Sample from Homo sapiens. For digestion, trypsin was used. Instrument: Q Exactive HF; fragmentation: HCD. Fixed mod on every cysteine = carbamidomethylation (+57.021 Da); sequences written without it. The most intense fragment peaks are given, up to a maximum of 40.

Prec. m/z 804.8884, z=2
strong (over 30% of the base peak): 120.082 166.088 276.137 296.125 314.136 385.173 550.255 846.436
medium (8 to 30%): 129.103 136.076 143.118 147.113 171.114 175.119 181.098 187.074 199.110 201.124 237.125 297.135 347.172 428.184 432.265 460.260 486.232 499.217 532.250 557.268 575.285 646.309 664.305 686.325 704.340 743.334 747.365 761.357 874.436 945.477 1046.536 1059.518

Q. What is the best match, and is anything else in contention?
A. AGFALDEGIANPTDAF
Chance of being right: 0.99
Other possibilities: n/a

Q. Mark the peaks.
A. 120.08 [immonium F], 314.14 [internal PTD], 550.26 [y5], 166.09 [y1], 296.13 [internal PTD-H2O], 385.17 [internal PTDA], 276.14 [b3], 347.17 [b4], 237.13 [y2], 761.36 [b8], 874.44 [b9], 432.27 [a5], 945.48 [b10], 532.25 [y5-H2O], 171.11 [internal GI], 460.26 [b5], 199.11 [internal PT], 1059.52 [b11], 187.07 [internal EG], 575.29 [b6], 686.33 [b7-H2O], 143.12 [internal GI-CO], 428.18 [internal NPTD], 664.31 [y6], 743.33 [b8-H2O], 704.34 [b7], 181.10 [internal PT-H2O]

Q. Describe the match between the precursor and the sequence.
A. Error in ppm: +9.6 (calculated m/z 804.8807).